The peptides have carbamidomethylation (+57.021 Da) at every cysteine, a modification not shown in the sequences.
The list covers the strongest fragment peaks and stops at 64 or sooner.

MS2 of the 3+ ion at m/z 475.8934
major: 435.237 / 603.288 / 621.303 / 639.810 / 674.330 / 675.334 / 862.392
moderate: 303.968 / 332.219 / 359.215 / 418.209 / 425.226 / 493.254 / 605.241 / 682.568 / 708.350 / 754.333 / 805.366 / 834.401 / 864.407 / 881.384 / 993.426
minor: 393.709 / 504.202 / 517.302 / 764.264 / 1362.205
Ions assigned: 435.24 y3+; 621.30 y5+; 881.38 y7+; 359.22 b3+; 674.33 b5+; 805.37 b6+; 862.39 b7+; 418.21 y3-NH3+; 603.29 y5-H2O+; 834.40 a7+
Ranking: {"KVMWEMGEPYR": 0.99}
Chemical formula: C64H96N16O17S2 | Matched intensity: 57% | Bonds covered: 6 of 10 | Order taken from the database: K1-M3, P9-R11

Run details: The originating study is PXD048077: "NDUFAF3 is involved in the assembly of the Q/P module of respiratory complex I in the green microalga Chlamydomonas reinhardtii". The material is from Chlamydomonas reinhardtii. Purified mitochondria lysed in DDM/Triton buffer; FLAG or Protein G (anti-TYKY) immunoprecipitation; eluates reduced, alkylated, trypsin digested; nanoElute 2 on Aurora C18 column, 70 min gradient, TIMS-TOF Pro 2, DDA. Sample details: material: purified mitochondria; extract: immunoprecipitation eluate. Proteins were proteolysed with trypsin. Instrument: Q Exactive.